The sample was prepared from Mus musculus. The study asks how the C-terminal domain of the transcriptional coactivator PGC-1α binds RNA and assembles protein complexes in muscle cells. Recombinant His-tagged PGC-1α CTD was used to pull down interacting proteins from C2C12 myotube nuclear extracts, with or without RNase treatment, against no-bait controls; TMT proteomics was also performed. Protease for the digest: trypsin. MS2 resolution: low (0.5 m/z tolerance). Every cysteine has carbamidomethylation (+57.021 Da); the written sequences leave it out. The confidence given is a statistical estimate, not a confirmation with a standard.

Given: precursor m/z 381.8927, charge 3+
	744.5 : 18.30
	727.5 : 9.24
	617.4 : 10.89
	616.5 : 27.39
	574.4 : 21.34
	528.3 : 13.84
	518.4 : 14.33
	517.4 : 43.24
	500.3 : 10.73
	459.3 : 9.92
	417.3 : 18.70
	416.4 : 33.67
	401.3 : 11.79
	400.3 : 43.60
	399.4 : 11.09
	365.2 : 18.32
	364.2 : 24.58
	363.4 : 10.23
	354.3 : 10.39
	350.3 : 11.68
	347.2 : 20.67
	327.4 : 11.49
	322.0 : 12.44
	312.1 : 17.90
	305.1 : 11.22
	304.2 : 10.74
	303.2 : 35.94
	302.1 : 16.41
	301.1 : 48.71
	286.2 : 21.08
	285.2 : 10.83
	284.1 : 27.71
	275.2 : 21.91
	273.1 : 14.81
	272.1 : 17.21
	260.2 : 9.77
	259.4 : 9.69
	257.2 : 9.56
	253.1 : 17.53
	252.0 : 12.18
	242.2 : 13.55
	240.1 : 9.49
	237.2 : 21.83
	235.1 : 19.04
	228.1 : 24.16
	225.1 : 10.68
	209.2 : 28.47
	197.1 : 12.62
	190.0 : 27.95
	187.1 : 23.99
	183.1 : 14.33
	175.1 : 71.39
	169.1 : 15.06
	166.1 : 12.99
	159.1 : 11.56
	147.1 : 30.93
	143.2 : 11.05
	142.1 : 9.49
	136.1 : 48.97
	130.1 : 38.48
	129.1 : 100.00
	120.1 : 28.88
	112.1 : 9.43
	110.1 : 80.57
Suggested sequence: YHVQVTIKR [firm, 99%]
Calculated mass: 1142.6560 Da | Intensity explained: 38% | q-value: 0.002 | From protein: Translation initiation factor IF-3, mitochondrial (Mtif3, Q9CZD5) | Position in protein: 184-192 | Organism: Mus musculus | Observed mass: 1142.656 Da
Assignments: immonium H = 110.1 | immonium Y = 136.1 | y1 = 175.1 | y4++ = 259.4 | y2-NH3 = 286.2 | b2 = 301.1 | y2 = 303.2 | b3 = 400.3 | b3 isotope = 401.3 | y3 = 416.4 | y4 = 517.4 | y4 isotope = 518.4 | b4 = 528.3 | y5 = 616.5 | y5 isotope = 617.4 | y6 = 744.5